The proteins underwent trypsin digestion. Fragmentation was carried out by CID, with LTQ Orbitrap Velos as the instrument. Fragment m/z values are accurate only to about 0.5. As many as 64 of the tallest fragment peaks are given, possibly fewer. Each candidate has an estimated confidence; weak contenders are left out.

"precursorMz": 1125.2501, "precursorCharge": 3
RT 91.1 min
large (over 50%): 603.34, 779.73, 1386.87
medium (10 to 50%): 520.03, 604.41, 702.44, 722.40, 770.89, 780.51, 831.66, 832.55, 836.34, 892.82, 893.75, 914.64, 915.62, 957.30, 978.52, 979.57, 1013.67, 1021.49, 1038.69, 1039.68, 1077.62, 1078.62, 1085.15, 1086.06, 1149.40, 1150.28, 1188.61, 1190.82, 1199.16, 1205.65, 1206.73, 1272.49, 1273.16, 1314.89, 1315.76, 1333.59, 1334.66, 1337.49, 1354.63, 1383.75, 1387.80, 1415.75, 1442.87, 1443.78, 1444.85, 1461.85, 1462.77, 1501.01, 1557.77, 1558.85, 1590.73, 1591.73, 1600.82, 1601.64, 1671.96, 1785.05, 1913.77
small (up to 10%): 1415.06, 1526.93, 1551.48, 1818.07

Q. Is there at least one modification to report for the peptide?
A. Yes, as follows: an iTRAQ 8-plex tag on the N-terminus and oxidation on M18.

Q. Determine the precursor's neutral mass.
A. 3372.728 Da [(m/z − 1.00728) × 3].

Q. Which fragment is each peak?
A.
603.34  y6
702.44  y7
978.52  y9
1077.62  y10
1205.65  y11
1333.59  y12
1461.85  y13
1590.73  y14
1038.69  b6
520.03  b6++
1314.89  b8
1442.87  b9
1557.77  b10
779.73  b10++
892.82  b12++
957.30  b13++
1085.15  b15++
1149.40  b16++
1272.49  b18++
1415.06  b21++
1188.61  y11-NH3
1315.76  y12-H2O
722.40  y13-H2O++ or b9++
604.41  y6 M+1
979.57  y9 M+1
1039.68  b6 M+1
1078.62  y10 M+1
1206.73  y11 M+1
1334.66  y12 M+1

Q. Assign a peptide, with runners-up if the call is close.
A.
#1 [+304.2054]-TRTFLDYIQDLLEQQQVM[+15.9949]EVGGNTVR (confidence 99%)

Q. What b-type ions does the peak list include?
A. b6, b8, b9, b10, b12, b13, b15, b16, b18 and b21.

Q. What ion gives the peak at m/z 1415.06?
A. The m/z 1415.06 peak is b21++, meaning the first 21 residues (TRTFLDYIQDLLEQQQVMEVG), charge 2+.